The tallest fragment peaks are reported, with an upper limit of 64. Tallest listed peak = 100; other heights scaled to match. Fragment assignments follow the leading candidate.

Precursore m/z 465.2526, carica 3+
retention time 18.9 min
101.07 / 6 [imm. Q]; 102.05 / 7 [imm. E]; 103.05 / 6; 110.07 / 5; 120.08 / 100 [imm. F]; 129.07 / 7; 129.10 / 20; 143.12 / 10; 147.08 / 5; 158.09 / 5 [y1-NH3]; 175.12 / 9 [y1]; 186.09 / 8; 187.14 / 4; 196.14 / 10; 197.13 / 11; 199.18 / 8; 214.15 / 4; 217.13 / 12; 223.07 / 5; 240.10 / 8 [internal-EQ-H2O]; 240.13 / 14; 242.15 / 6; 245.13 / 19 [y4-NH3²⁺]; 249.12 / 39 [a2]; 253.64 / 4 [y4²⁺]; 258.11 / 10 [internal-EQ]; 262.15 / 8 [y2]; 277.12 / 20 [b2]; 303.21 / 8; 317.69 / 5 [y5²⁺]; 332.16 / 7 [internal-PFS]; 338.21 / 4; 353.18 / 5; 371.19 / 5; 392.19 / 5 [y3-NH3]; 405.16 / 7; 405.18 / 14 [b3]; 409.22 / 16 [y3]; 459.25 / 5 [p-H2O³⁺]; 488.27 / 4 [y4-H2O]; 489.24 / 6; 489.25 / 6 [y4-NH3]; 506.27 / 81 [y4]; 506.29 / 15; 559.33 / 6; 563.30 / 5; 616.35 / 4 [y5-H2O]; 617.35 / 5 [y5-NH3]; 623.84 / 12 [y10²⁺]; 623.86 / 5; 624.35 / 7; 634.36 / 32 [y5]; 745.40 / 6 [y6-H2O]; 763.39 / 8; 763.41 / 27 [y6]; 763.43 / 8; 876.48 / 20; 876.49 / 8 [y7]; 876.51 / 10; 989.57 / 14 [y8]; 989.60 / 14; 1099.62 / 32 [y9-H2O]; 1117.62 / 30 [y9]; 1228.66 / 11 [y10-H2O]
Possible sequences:
  FEQLLEKPFSR, 99%
PTMs: none; Mass error: -3.0 ppm; Intensity explained: 67%; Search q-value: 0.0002; Residues the ladder does not order: none

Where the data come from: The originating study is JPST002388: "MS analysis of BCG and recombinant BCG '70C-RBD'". The digesting enzyme was trypsin. For these measurements the instrument was TripleTOF 5600.